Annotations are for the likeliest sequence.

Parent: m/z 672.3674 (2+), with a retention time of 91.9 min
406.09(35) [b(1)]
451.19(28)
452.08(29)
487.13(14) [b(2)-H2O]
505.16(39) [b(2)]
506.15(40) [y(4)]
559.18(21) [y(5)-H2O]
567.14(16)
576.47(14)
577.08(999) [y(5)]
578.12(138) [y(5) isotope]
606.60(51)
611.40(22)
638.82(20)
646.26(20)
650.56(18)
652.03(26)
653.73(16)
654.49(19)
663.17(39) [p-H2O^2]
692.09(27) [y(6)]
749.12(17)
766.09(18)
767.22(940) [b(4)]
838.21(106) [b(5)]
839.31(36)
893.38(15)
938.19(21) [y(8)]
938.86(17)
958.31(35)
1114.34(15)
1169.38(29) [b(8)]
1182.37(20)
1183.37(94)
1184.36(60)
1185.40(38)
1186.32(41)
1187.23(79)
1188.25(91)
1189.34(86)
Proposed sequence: (tmtpro)-TVFDAPYAR
Assignment confidence: 99%
Monoisotopic mass: 1342.7206 Da | Precursor mass error: -0.3 ppm | Protein match: Gp34.16 (34.16, B6V2T7) | Protein's organism: Bacillus phage | Termini: one end was not made by the enzyme | Residues whose order the peaks leave open: P6-A8

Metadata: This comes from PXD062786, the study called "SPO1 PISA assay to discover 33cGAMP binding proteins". Sample origin: Bacillus phage SPO1. The sample: material: phage-infected cell lysate; extract: soluble protein after heat treatment (PISA); multiplexed conditions: buffer control, 3′3′-cGAMP 200 µM, 3′3′-cGG 200 µM; heat gradient 48–58 °C. Cleavage enzyme: trypsin. Acquisition details: instrument Orbitrap Eclipse, fragmentation CID. Expect fragment mass errors of up to 0.5 m/z.